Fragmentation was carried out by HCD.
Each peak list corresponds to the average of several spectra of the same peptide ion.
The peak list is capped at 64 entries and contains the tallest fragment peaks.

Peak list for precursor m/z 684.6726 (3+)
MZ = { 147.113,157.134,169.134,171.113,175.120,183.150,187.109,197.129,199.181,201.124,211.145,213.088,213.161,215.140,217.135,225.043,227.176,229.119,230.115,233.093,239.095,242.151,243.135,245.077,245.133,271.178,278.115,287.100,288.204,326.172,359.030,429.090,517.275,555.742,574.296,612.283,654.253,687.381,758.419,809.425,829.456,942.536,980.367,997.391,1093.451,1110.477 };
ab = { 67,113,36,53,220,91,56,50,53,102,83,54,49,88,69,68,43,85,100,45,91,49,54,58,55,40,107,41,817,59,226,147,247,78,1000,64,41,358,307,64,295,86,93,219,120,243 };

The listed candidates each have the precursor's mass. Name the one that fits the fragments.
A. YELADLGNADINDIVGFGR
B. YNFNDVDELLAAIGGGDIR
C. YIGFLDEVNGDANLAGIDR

YNFNDVDELLAAIGGGDIR, candidate B.

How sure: 99%
Interpreted peaks:
- y(6), 574.30
- y(2), 288.20
- y(7), 687.38
- y(8), 758.42
- y(9), 829.46
- y(5), 517.28
- b(9), 1110.48
- y(1), 175.12
- b(8), 997.39
- b(9)-NH3, 1093.45
- b(2), 278.12
- internal DI-CO, 201.12
- b(8)-NH3, 980.37
- internal EL-CO, 215.14
- y(10), 942.54
- internal DI, 229.12
- internal DE, 245.08
- internal EL, 243.14
- internal IG, 171.11
- internal LL-CO, 199.18
- internal AIG, 242.15
- internal LL, 227.18
- internal GGGD, 287.10
- b(5), 654.25
- y(2)-NH3, 271.18